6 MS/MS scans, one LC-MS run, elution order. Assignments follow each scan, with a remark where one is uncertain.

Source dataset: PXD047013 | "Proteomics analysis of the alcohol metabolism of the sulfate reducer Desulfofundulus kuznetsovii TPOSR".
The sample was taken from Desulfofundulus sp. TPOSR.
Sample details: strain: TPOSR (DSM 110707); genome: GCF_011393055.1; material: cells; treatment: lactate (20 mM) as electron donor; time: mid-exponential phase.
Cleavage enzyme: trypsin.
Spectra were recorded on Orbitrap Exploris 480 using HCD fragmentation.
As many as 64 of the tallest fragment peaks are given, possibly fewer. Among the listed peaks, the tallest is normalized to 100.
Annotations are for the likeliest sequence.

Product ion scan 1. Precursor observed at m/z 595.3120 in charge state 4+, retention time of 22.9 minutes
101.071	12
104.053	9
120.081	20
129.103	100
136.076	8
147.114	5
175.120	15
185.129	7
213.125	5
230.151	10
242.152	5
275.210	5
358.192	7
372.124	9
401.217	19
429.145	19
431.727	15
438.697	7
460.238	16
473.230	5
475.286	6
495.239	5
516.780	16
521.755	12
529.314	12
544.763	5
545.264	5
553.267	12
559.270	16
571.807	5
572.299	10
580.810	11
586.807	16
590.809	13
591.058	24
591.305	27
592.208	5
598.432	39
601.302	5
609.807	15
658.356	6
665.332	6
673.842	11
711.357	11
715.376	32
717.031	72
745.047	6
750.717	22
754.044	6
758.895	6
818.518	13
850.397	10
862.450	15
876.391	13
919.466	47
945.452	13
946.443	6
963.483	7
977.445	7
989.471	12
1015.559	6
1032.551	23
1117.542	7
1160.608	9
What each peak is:
ion	m/z
y1 +R	175.12
y3 +PE	401.22
y4 +K	529.31
y5 +E	658.36
y6 +G	715.38
y6++	358.19
y7 +F	862.45
y7++	431.73
y8 +G	919.47
y8++	460.24
y9 +L	1032.55
y9++	516.78
y10 +Q	1160.61
y10++	580.81
y19+++	717.03
y20+++ +T	750.72
b2 +KT	230.15
b10++	553.27
b11++ +I	609.81
b12++ +Q	673.84
b14++ +LG	758.90
y10-H2O++	571.81
y10-NH3++	572.30
b2-NH3	213.13
b10-NH3++	544.76
b11-NH3++	601.30
b12-NH3++	665.33
p-H2O++++	590.81
p-NH3++++	591.06
internal-AI	185.13
internal-IQ	242.15
Q immonium	101.07
F immonium	120.08
Y immonium	136.08
b10-NH3++ isotope	545.26
p-NH3++++ isotope	591.31
Top hit: KTPERDGYSAIQLGFGEKPER
Confidence: secure
Also possible: nothing close
Chemical formula: C104H164N30O34 | Order not fixed by the main ion series: P3-A10, P19-E20

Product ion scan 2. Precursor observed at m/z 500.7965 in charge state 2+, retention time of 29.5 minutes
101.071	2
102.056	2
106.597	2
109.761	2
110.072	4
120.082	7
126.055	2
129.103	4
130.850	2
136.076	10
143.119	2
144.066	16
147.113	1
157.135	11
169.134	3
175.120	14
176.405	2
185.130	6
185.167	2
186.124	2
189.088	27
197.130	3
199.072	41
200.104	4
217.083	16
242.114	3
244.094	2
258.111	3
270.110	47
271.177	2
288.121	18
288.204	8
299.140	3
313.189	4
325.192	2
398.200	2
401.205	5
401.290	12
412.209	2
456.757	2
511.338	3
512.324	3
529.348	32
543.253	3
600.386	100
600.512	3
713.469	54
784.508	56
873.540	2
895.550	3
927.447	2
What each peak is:
ion	m/z
y1 +R	175.12
y2 +I	288.20
y3 +I	401.29
y4 +Q	529.35
y5 +A	600.39
y6 +L	713.47
y7 +A	784.51
b2 +DT	217.08
b3 +A	288.12
b4 +L	401.21
y2-NH3	271.18
y4-H2O	511.34
y4-NH3	512.32
b2-H2O	199.07
b3-H2O	270.11
a2	189.09
internal-AL-CO	157.14
internal-AL	185.13
internal-AQ	200.10
internal-LAQ	313.19
Q immonium	101.07
Top hit: DTALAQIIR
Confidence: secure
Also possible: nothing close
Chemical formula: C43H77N13O14 | Order not fixed by the main ion series: D1-T2

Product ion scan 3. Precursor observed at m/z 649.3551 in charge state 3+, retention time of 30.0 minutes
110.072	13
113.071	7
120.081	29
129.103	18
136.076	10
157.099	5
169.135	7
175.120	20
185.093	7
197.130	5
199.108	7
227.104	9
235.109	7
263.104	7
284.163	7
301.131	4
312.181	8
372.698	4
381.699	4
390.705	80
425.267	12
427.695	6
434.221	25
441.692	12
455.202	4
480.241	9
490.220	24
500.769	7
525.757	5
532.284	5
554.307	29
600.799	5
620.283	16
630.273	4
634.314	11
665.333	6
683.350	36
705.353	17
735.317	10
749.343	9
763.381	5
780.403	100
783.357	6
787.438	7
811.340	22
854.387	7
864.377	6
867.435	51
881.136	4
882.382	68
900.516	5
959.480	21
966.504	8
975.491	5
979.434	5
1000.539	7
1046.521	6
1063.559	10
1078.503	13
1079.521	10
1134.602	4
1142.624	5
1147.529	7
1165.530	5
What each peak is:
ion	m/z
y1 +R	175.12
y6	634.31
y7 +A	705.35
y10 +GNV	975.49
y11 +A	1046.52
b7	787.44
b8 +I	900.52
b11 +AGN	1142.62
Y immonium	136.08
Top hit: KYPEVAVIAGNVATAEGTR
Confidence: probable
Also possible: nothing close
Chemical formula: C85H140N24O28 | Order not fixed by the main ion series: K1-V7, G10-N11, T14-T18
Likely also present: FDFTHYAPVSPEELHR, charge 3, m/z 648.98; its peaks: b2 263.10, y4 554.31, y5 683.35, y6 780.40, b6 811.34, y7 867.44, b7 882.38, y8 966.50, b8 979.43, y9 1063.56, b9 1078.50, b10 1165.53

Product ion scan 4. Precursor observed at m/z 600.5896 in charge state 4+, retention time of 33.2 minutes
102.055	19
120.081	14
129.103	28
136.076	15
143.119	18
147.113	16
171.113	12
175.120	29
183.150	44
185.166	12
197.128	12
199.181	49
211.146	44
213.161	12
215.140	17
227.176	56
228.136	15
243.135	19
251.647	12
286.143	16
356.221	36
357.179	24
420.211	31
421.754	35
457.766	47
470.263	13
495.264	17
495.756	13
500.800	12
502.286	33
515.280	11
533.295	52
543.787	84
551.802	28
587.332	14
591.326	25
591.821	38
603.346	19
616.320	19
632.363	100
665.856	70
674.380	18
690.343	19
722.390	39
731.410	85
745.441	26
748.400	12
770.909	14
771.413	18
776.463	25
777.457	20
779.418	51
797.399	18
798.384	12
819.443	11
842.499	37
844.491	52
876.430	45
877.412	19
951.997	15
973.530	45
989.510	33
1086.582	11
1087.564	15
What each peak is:
ion	m/z
y1 +K	147.11
y4 +SGE	420.21
y5 +L	533.30
y6 +V	632.36
y7 +L	745.44
y8 +P	842.50
y8++	421.75
b8	989.51
b8++	495.26
b9++ +L	551.80
b11++ +VE	665.86
b12++ +I	722.39
b13++ +N	779.42
y1-H2O	129.10
y5-H2O	515.28
y9-NH3++	470.26
y11-NH3++	591.33
b6-H2O	771.41
b13-NH3++	770.91
b14-NH3++	819.44
internal-EIN	357.18
E immonium	102.06
F immonium	120.08
Top hit: IFREKDAELVEINPLVLSGEK
Confidence: secure
Also possible: nothing close
Chemical formula: C108H179N27O34 | Order not fixed by the main ion series: I1-E8, V10-E11, S18-E20
Likely also present: LLELGAIEVSR, charge 2, m/z 600.36; its peaks: y1 175.12, b2 227.18, b3 356.22, y5 603.35, y7 731.41, y8 844.49, y9 973.53

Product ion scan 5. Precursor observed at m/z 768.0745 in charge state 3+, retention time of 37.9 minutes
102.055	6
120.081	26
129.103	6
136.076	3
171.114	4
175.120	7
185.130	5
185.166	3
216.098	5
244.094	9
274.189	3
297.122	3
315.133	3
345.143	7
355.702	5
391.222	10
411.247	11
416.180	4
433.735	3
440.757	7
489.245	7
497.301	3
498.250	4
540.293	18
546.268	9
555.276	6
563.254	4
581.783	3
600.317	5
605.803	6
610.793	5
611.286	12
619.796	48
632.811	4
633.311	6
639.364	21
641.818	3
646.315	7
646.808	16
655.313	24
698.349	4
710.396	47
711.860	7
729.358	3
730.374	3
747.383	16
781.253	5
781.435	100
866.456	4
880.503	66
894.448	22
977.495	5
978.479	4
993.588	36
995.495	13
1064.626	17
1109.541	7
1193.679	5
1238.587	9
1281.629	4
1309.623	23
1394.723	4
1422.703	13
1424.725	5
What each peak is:
ion	m/z
y1 +R	175.12
y2 +V	274.19
y3 +H	411.25
y4 +E	540.29
y5 +V	639.36
y6 +A	710.40
y6++	355.70
y7 +A	781.44
y7++	391.22
y8 +V	880.50
y8++	440.76
y9 +L	993.59
y9++	497.30
y10 +A	1064.63
y11 +E	1193.68
b2 +AI	185.13
b6	600.32
b7 +F	747.38
b8 +F	894.45
b9 +T	995.50
b9++	498.25
b10 +N	1109.54
b10++	555.28
b11 +E	1238.59
b11++	619.80
b12 +A	1309.62
b12++	655.31
b13 +L	1422.70
b13++	711.86
b9-H2O	977.50
b9-NH3	978.48
b9-H2O++	489.25
b10-H2O++	546.27
b11-H2O++	610.79
b11-NH3++	611.29
b12-H2O++	646.32
b12-NH3++	646.81
a8	866.46
a12	1281.63
internal-VA	171.11
internal-TN	216.10
internal-NE	244.09
internal-NEA-H2O	297.12
internal-NEA	315.13
internal-TNE	345.14
internal-TNEA	416.18
E immonium	102.06
F immonium	120.08
Top hit: AIRDGSFFTNEALVAAVEHVR
Confidence: secure
Also possible: nothing close
Chemical formula: C102H160N30O31 | Order not fixed by the main ion series: A1-I2, R3-S6

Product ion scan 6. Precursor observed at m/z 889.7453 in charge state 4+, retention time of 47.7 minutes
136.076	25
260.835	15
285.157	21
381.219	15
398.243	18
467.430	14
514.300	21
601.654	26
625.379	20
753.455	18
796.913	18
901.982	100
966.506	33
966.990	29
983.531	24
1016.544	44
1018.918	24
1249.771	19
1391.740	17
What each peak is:
ion	m/z
y4	514.30
y13++	796.91
y15++ +PL	901.98
y15+++	601.65
y16++ +E	966.51
b3 +GNL	285.16
b4 +L	398.24
b12	1249.77
b12++	625.38
b4-NH3	381.22
Y immonium	136.08
Top hit: GNLLVIPVKDSLLYVEPLYLQAEQSKMPELR
Confidence: uncertain
Also possible: nothing close